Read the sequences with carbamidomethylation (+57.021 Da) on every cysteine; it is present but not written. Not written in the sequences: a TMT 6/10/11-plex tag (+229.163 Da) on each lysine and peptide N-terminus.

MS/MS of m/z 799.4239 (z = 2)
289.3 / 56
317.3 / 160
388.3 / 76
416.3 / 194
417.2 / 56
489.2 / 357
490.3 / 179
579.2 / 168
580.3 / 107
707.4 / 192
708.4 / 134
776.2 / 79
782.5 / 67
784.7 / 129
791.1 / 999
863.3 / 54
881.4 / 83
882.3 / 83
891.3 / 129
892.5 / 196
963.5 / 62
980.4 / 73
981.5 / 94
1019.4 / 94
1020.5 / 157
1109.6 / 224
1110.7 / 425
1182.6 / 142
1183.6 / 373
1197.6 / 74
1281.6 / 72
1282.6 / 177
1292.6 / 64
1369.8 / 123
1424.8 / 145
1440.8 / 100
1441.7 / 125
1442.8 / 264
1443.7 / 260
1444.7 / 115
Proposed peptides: {"SVYQSSVESLNR": "99%"}
Chemical formula: C65[13C]4H113N18[15N]O24
Precursor error: +1.4 ppm
Share of listed intensity explained: 32%
Protein: Arp2/3 complex 34 kDa subunit (PAPYR_7674, A0ABQ8UEU1)
Location: 234-245
Species: Paratrimastix pyriformis
Measured neutral mass: 1596.833 Da
Stretches of unproven order: S9-R12
Identified fragments: b(1) at 317.3 | a(2) at 388.3 | b(2) at 416.3 | b(2) iso1 at 417.2 | y(4) at 489.2 | b(3) at 579.2 | b(4) at 707.4 | b(6)-H2O at 863.3 | b(6) at 881.4 | y(8) at 891.3 | b(7)-NH3 at 963.5 | b(7) at 980.4 | y(9) at 1019.4 | b(8) at 1109.6 | y(10) at 1182.6 | b(10)-NH3 at 1292.6

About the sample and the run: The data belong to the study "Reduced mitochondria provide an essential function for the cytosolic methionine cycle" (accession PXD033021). Source species: Paratrimastix pyriformis. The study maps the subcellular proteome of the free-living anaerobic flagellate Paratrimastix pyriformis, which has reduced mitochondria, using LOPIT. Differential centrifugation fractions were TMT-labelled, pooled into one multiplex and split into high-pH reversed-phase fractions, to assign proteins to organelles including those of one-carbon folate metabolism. Sample details: material: cells; tmt channels: differential centrifugation subcellular fractions (LOPIT). Digestion of the proteins employed trypsin. Fragmentation: CID; instrument: Orbitrap Fusion. MS2 resolution: low (0.5 m/z tolerance).